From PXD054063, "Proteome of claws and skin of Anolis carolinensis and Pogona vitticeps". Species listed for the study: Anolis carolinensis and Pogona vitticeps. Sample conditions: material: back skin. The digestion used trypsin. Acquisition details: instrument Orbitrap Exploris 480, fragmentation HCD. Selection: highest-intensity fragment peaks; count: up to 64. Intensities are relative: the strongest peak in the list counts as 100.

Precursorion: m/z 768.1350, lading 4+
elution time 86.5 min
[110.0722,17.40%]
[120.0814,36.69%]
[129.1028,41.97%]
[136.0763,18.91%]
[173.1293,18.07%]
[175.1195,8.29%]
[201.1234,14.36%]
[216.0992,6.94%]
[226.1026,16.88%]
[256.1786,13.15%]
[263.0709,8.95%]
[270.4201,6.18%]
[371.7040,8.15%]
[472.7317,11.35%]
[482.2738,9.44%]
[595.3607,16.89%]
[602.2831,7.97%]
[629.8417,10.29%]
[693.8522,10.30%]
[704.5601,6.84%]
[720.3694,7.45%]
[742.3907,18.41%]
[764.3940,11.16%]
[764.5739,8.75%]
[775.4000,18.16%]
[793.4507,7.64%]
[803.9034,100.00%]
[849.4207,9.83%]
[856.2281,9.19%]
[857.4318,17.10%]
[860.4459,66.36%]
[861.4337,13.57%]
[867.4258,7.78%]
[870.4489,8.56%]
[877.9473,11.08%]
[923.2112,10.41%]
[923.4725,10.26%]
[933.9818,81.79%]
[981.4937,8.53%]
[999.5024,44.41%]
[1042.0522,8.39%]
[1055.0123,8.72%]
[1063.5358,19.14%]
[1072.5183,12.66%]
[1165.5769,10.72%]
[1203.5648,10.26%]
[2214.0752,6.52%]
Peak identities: 120.08 -> imm. F; 136.08 -> imm. Y; 173.13 -> int(SL-CO); 175.12 -> y1; 201.12 -> int(SL); 216.10 -> int(SQ); 256.18 -> b2; 263.07 -> int(M[Oxidation]D); 371.70 -> b6++; 472.73 -> b8++; 482.27 -> b4; 595.36 -> b5; 602.28 -> b10++; 629.84 -> y10++; 693.85 -> y11++; 742.39 -> b6; 775.40 -> y12++; 803.90 -> y13++; 857.43 -> b7; 860.45 -> y14++; 933.98 -> y15++; 999.50 -> y16++; 1055.01 -> y17-NH3++; 1063.54 -> y17++; 1072.52 -> b9; 1203.56 -> b10
First choice: RVPELM[Oxidation]DSQMFLGYQYYTATQSLRR
Reliability: very high
Lower-ranked matches: none
PTMs: oxidation on M6 | Formula: C135H209N37O41S2 | Calculated mass: 3068.4848 Da | Backbone bonds with an ion: 14 of 24